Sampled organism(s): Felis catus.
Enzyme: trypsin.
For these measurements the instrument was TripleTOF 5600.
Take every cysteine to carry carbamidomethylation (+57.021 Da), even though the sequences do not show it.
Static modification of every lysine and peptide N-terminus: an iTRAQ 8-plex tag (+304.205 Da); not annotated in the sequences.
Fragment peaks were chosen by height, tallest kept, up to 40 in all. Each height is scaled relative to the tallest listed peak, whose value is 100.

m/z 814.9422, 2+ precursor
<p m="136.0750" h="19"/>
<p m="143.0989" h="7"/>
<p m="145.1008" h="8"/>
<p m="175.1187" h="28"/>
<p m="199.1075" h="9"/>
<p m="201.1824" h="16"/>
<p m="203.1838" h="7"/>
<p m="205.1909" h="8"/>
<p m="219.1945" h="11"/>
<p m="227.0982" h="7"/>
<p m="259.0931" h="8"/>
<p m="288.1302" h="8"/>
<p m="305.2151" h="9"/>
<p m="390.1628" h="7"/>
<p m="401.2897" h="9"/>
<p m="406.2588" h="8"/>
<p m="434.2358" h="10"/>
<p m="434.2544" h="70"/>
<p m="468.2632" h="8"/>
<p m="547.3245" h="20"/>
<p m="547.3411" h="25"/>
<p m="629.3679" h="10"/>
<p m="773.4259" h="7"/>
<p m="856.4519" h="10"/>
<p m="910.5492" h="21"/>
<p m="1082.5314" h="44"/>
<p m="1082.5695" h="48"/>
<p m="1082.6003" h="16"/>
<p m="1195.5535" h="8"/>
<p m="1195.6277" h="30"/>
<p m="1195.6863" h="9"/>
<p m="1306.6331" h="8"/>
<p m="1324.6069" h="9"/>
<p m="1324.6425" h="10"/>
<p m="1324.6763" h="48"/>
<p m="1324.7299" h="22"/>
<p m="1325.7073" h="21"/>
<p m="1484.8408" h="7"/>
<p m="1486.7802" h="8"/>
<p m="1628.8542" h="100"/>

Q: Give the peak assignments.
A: 175.1187 [y1 +R] | 401.2897 [y3 +LI] | 856.4519 [y6 +YYE] | 1082.5695 [y8 +PE] | 1195.6277 [y9 +L] | 434.2544 [b1 +E] | 547.3411 [b2 +L] | 773.4259 [b4 +PE] | 406.2588 [a1] | 390.1628 [int. PEY] | 136.0750 [immonium Y]

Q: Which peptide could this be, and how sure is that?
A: ELPEYYELIR
Certainty: confident, 99%

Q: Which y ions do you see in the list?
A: y1, y3, y6, y8 and y9.

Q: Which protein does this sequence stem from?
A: SWI/SNF related, matrix associated, actin dependent regulator of chromatin, subfamily a, member 4 (SMARCA4, A0ABI8ALK5), residues 1492 to 1501 (other genes whose proteins hold it: 1).

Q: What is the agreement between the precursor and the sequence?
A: The expected m/z is 814.9455, making the error -4.0 ppm.